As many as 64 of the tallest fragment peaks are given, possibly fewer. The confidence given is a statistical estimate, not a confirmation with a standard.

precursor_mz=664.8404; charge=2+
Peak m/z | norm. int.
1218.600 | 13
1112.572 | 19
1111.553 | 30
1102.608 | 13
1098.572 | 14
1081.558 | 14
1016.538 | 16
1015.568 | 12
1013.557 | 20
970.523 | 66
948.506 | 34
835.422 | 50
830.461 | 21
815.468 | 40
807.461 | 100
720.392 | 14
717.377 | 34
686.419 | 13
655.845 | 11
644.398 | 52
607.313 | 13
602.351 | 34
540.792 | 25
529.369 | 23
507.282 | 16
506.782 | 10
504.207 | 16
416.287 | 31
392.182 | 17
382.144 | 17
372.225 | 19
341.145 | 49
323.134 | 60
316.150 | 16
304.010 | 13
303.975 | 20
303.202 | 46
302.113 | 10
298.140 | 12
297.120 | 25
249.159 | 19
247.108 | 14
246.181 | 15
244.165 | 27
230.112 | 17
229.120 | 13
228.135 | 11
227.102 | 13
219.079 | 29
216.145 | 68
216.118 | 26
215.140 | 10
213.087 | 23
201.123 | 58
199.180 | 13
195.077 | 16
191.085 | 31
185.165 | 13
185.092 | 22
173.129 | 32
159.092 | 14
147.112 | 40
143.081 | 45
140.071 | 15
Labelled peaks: y1 = 147.11; y2 = 246.18; y3 = 303.20; y4 = 416.29; y5 = 529.37; y6 = 644.40; y7 = 807.46; y8 = 970.52; y9 = 1098.57; y9-NH3 = 1081.56; y9-H2O(2+) = 540.79; b2-H2O = 213.09; b3-H2O = 341.15; b4-H2O = 504.21; internal YDI = 392.18
Assignment: ETQYYDILGVK
Est. probability: 0.99
Modified residues: none
Elemental formula: C61H93N13O20
Monoisotopic mass: 1327.6660 Da
Error: +0.2 ppm
Share of listed intensity explained: 32%
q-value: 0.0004
Source protein: DnaJ heat shock protein family (Hsp40) member A4 (DNAJA4, F1N6Q0)
Protein positions: 186-196
Taxon: Bos taurus
Observed mass: 1327.666 Da
Order not shown by the fragments: E1-T2

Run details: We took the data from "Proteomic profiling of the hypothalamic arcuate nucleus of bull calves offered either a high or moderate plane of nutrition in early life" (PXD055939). In terms of species, the sample is from Bos taurus. The digesting enzyme was trypsin. Acquisition: HCD on Q Exactive HF.